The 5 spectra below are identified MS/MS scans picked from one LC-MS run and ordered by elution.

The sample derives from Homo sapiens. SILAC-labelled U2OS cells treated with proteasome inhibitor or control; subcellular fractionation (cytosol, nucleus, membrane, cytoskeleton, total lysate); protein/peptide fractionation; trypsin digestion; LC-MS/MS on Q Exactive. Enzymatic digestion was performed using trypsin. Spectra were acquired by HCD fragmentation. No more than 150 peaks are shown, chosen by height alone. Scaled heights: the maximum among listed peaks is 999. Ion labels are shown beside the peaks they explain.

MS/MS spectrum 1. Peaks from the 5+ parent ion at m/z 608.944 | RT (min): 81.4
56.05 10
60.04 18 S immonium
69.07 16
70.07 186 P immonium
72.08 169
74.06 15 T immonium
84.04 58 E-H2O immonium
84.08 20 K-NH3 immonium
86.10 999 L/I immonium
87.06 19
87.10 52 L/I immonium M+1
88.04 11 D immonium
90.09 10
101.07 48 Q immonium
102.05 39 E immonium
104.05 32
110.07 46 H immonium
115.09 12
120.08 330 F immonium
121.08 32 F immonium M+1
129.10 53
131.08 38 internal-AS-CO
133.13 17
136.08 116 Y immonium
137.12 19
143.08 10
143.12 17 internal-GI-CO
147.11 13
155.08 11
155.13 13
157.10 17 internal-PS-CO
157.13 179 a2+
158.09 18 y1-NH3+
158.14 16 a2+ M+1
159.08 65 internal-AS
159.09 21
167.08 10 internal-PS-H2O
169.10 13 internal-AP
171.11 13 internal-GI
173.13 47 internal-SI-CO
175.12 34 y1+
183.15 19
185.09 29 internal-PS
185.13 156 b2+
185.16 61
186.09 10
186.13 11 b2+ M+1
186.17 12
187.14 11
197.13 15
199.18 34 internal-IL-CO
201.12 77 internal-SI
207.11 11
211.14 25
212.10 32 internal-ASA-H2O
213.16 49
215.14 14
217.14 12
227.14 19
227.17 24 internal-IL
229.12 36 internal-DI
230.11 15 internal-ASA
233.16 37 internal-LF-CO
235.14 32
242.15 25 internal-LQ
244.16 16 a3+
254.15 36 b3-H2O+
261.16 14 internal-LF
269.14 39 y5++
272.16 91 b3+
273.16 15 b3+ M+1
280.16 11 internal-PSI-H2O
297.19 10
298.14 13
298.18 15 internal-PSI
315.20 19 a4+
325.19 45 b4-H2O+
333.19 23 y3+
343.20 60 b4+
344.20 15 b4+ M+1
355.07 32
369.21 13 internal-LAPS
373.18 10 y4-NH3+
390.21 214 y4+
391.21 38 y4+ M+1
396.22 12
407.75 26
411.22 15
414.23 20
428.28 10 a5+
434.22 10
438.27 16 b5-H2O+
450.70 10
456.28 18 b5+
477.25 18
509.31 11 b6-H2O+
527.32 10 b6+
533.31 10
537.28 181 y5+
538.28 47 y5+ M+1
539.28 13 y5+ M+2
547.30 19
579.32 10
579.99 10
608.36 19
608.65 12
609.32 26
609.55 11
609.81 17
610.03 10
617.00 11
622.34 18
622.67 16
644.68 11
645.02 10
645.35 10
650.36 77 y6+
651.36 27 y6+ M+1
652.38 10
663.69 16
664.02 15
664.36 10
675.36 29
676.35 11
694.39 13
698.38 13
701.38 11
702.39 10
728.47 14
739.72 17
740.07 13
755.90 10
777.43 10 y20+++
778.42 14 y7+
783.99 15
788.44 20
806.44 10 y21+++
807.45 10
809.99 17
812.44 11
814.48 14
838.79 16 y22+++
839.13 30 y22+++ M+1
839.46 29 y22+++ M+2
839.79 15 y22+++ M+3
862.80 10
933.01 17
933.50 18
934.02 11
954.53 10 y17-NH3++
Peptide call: LASALAPSIYEHEDIKKGILLQLFGGTR
Reliability: probable

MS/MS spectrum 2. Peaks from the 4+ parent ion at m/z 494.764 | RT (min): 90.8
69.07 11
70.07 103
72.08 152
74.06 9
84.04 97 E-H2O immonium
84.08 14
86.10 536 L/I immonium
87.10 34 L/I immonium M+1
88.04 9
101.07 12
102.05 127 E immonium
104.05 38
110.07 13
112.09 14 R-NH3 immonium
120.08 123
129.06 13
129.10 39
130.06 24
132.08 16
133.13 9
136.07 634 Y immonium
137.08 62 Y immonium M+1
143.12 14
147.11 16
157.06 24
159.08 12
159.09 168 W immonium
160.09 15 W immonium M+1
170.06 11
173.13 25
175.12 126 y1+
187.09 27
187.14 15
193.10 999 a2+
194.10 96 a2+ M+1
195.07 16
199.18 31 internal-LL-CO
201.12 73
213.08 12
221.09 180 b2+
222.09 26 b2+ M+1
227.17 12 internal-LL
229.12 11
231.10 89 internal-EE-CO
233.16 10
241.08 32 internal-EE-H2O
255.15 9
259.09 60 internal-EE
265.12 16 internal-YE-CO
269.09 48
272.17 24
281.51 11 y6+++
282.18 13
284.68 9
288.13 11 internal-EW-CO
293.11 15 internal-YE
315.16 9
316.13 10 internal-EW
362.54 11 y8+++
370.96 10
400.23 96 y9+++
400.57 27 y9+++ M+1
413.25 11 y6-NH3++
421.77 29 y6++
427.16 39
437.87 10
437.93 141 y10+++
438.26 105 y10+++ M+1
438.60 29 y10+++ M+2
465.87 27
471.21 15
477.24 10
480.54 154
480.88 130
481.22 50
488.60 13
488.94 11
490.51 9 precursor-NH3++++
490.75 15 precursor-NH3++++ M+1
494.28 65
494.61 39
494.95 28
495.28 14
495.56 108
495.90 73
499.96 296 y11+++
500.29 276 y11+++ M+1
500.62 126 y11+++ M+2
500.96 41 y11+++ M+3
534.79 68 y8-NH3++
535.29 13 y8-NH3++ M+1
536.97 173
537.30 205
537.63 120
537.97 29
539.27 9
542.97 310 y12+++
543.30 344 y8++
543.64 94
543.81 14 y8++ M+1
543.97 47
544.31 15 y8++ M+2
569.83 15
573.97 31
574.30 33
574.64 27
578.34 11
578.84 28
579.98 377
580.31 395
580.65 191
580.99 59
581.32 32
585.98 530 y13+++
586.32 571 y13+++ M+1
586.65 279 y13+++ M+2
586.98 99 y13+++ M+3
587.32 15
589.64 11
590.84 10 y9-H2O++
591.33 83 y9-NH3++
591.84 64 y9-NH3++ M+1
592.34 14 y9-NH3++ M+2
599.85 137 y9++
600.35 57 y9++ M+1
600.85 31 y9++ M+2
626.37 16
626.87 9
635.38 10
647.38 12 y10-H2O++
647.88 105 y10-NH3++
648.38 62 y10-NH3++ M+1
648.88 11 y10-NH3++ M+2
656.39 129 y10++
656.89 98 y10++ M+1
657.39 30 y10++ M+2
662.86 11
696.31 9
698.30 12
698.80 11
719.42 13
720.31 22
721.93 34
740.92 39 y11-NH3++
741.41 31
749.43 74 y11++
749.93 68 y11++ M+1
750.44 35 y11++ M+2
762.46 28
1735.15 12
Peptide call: GYEEWLLNEIRRLER
Reliability: secure

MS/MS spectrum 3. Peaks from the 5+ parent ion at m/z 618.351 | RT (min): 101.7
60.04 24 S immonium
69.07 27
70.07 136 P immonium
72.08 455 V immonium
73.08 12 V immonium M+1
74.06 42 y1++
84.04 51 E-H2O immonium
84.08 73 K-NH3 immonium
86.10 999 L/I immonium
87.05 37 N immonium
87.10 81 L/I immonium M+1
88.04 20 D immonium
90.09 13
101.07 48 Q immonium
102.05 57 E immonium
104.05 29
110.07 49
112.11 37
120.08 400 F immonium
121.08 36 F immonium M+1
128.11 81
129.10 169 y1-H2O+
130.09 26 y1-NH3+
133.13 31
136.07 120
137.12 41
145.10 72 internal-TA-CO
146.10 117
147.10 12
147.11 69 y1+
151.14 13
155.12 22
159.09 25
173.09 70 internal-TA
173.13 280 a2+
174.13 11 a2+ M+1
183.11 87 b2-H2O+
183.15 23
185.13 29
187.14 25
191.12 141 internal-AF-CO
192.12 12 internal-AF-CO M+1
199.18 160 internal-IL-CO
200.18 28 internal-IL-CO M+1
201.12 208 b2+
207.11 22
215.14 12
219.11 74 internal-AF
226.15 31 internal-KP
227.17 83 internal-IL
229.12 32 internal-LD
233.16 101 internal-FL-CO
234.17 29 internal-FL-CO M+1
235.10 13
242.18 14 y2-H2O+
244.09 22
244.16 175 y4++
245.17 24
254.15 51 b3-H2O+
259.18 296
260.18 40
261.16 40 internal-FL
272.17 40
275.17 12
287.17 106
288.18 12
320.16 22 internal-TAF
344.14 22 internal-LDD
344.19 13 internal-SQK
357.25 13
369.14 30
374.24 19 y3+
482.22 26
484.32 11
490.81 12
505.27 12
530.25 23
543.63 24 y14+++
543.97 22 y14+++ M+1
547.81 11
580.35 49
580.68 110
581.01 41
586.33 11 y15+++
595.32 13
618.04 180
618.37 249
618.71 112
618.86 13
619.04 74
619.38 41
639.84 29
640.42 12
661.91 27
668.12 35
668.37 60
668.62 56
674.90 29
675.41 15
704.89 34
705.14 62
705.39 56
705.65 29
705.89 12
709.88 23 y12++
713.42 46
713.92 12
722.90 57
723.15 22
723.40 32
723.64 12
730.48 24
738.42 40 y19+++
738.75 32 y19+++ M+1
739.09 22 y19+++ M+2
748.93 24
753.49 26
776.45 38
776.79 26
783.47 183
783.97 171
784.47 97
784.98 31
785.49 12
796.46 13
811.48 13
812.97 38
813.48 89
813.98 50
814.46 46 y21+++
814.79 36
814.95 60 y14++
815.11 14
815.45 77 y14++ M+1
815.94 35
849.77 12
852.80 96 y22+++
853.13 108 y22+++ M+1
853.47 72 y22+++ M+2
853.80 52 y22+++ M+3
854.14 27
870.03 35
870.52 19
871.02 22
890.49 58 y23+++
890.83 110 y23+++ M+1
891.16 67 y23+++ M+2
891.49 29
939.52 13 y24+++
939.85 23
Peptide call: VTAFLDDLSQKLKPLGEAEREFILNLK
Reliability: probable

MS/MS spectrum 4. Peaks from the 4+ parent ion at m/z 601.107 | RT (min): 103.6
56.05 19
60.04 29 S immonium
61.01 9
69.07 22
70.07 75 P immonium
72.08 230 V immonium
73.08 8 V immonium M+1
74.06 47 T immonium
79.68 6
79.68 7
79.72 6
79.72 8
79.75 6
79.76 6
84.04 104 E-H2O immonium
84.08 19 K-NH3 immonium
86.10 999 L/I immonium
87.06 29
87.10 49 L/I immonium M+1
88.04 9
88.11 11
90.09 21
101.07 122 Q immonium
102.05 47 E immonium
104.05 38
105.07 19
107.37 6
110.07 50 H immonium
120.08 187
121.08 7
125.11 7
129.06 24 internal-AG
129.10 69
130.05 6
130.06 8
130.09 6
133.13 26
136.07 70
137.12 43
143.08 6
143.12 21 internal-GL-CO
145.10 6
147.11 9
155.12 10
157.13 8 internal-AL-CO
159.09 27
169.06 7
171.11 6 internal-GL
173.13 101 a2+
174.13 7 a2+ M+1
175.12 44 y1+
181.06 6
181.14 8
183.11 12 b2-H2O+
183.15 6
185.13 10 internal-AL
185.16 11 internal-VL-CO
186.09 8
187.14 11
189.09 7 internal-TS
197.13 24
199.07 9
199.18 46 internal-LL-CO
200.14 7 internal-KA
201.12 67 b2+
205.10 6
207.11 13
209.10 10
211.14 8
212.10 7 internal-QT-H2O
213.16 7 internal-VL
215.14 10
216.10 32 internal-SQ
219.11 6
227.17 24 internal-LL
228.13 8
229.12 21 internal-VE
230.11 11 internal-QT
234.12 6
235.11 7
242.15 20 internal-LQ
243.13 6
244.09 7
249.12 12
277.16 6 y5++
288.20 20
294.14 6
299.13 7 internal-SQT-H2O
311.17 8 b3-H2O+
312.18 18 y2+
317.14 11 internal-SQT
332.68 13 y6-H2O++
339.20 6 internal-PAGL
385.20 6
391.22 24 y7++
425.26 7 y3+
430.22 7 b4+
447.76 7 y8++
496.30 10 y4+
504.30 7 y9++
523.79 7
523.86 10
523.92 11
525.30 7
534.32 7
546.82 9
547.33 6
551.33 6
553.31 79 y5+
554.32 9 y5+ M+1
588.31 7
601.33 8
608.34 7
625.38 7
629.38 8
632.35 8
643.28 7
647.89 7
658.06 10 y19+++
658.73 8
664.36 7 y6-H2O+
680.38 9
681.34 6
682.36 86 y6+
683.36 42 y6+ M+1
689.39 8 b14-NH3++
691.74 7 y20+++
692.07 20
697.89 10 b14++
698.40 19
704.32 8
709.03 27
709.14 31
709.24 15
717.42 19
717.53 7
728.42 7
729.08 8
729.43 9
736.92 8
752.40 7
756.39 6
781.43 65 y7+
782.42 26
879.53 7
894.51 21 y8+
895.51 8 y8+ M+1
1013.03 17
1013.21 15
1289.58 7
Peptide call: LSQTSPAGLKAVLQLLVEGALHR
Reliability: probable

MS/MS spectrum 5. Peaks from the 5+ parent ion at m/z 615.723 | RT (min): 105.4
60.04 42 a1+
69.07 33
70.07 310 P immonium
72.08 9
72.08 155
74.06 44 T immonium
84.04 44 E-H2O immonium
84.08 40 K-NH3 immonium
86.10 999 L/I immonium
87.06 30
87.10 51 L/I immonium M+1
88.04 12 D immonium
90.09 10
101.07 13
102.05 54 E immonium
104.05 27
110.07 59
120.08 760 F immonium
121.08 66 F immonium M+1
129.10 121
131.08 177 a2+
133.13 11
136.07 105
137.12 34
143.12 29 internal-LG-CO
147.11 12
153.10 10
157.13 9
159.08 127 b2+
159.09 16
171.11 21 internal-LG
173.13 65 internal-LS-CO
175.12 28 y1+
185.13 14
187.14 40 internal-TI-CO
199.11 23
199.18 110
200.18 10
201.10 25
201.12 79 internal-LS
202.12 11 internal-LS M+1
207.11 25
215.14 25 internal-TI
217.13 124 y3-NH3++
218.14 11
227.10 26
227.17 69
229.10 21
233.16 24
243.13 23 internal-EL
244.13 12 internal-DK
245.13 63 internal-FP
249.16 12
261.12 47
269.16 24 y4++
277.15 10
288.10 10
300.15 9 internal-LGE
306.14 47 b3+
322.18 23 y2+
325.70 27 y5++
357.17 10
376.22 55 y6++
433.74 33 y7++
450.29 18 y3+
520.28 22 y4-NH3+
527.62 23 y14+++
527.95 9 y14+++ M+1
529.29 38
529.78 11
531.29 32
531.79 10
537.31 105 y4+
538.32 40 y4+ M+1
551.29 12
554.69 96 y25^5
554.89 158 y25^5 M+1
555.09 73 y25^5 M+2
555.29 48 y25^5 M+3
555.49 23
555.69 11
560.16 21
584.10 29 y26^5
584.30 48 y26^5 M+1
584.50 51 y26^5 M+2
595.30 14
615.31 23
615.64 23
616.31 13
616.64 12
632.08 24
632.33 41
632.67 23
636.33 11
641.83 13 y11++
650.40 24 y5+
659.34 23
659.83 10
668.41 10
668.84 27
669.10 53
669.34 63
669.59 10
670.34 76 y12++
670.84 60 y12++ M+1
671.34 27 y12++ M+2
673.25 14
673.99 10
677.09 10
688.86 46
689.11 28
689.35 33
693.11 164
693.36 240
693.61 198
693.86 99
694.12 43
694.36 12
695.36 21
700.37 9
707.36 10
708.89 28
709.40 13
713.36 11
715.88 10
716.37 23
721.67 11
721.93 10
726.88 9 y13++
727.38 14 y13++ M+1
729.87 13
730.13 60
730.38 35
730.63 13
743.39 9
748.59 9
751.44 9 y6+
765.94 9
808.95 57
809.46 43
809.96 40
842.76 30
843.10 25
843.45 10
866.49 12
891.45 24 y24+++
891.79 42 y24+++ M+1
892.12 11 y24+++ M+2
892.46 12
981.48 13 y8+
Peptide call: SAFPFSDKLGELSDKIGSTIDDTISKFR
Reliability: secure